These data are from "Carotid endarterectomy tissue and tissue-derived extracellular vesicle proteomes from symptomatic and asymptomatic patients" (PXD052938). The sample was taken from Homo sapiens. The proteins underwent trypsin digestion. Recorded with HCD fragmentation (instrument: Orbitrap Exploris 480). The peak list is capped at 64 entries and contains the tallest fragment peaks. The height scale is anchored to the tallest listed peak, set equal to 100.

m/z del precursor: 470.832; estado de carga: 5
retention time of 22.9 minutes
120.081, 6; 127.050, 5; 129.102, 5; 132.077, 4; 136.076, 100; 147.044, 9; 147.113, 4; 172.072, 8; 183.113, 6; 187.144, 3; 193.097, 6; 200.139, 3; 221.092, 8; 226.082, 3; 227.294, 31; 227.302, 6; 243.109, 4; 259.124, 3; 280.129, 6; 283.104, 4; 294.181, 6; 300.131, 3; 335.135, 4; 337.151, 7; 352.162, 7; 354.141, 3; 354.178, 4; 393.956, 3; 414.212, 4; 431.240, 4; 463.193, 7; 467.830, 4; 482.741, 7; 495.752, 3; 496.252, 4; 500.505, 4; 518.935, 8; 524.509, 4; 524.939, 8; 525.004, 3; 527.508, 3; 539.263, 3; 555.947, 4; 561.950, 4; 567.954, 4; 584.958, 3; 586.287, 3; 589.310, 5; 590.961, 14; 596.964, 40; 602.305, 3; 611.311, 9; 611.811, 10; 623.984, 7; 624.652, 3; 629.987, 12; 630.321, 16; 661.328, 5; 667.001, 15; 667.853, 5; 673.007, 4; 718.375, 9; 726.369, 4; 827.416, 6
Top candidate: YGNQVSEHTLGTVHTHSAHFK
Certainty: 0.99
Next best: none found
Mods: none
Elemental formula: C103H152N32O32
Bond coverage: 16 of 20
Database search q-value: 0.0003
Source protein: Amine oxidase [copper-containing] 3 (AOC3, Q16853)
Residues: 507-527
Species: Homo sapiens
Order not fixed by the main ion series: Y1-G2, G11-V13, S17-A18
Peaks accounted for:
147.113: y1
294.181: y2
431.240: y3
589.310: y5
726.369: y6
827.416: y7
414.212: y7++
482.741: y8++
611.311: y11++
667.853: y12++
718.375: y13++
524.939: y14+++
567.954: y15+++
596.964: y16+++
629.987: y17+++
221.092: b2
335.135: b3
463.193: b4
129.102: y1-H2O
602.305: y11-H2O++
193.097: a2
172.072: int GN
243.109: int NQ
300.131: int GNQ
354.141: int SEH
120.081: immonium F
136.076: immonium Y
611.811: y11++ isotope
630.321: y17+++ isotope